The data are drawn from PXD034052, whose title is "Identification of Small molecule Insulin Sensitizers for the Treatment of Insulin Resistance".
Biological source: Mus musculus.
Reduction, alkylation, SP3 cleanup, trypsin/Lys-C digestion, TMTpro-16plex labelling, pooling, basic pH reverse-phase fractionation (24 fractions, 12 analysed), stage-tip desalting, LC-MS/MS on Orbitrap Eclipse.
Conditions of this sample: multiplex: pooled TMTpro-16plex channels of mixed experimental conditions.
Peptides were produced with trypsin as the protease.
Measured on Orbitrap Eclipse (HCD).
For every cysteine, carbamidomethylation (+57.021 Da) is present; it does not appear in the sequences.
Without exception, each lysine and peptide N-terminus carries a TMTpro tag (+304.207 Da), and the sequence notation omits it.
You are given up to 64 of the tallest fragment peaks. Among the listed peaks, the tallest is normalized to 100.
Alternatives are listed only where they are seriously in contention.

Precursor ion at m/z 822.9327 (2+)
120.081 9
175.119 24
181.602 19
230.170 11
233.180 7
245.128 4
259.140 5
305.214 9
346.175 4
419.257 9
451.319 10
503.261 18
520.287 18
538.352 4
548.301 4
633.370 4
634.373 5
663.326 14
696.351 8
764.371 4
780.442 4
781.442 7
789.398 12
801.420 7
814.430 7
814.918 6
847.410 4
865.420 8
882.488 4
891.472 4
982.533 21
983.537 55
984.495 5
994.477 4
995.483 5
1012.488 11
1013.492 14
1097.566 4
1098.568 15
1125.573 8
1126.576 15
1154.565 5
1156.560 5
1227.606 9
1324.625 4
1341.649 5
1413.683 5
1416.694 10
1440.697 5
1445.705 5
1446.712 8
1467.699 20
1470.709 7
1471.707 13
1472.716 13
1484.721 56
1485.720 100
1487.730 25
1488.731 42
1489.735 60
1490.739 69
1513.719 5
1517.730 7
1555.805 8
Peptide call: NEDTTFLPFTR
Conf.: confident, 99%
Other contenders: none
Modified residues: only the fixed ones | Theoretical neutral mass: 1643.8480 Da | Intensity explained: 24% | Cleavages seen: 8 of 10 | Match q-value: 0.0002 | Species: Mus musculus | Stretches of unproven order: P8-T10
Matched peaks:
* 175.119 = y1 +R
* 520.287 = y4 +PFT
* 633.370 = y5 +L
* 780.442 = y6 +F
* 982.533 = y8 +TT
* 1097.566 = y9 +D
* 419.257 = b1 +N
* 548.301 = b2 +E
* 663.326 = b3 +D
* 764.371 = b4 +T
* 865.420 = b5 +T
* 1012.488 = b6 +F
* 1125.573 = b7 +L
* 259.140 = y2-NH3
* 503.261 = y4-NH3
* 847.410 = b5-H2O
* 994.477 = b6-H2O
* 984.495 = a6
* 346.175 = internal PFT
* 120.081 = imm F
* 305.214 = tag ion
* 995.483 = b6-H2O M+1
* 1013.492 = b6 M+1